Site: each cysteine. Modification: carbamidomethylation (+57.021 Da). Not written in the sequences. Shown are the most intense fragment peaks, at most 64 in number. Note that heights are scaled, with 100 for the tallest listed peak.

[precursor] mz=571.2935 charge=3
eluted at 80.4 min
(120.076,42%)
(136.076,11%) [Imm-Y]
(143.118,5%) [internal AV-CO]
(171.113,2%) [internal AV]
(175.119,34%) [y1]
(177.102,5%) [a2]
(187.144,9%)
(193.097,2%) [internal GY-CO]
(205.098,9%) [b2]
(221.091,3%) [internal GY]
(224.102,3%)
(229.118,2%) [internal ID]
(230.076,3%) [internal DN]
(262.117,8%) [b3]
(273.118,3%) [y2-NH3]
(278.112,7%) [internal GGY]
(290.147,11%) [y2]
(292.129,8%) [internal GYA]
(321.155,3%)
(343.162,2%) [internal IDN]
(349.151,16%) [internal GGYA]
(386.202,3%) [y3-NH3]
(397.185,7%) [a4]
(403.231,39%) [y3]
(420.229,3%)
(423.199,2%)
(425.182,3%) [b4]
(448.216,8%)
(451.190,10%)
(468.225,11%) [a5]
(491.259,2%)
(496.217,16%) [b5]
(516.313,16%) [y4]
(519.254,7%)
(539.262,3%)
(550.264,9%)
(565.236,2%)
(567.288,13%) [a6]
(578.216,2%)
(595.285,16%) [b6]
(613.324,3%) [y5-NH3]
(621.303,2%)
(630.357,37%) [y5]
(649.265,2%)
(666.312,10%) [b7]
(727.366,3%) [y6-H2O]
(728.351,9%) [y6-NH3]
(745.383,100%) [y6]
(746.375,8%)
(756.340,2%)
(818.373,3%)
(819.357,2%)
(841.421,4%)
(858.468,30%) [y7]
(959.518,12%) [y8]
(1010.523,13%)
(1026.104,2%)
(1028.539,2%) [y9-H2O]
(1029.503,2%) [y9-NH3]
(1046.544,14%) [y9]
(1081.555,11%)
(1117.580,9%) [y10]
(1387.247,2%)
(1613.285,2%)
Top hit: FGGYAVASTIDNILDR
Reliability: secure
Formula: C76H118N20O25 | Calculated mass: 1710.8577 Da | Bond coverage: 14 of 15 | Protein match: Uncharacterized protein (SMACR_06020, A0A8S8ZFK3) | Protein's organism: Sordaria macrospora

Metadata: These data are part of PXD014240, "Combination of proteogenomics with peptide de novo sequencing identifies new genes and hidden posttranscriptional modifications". The sample derives from Sordaria macrospora. Experimental condition: strain: R19027 (wild type); genotype: wild type; genome: PRJNA391581; material: mycelium; time: 7 days; medium: BMM liquid medium; method: trypsin digestion, pH 8. Proteins were digested with trypsin.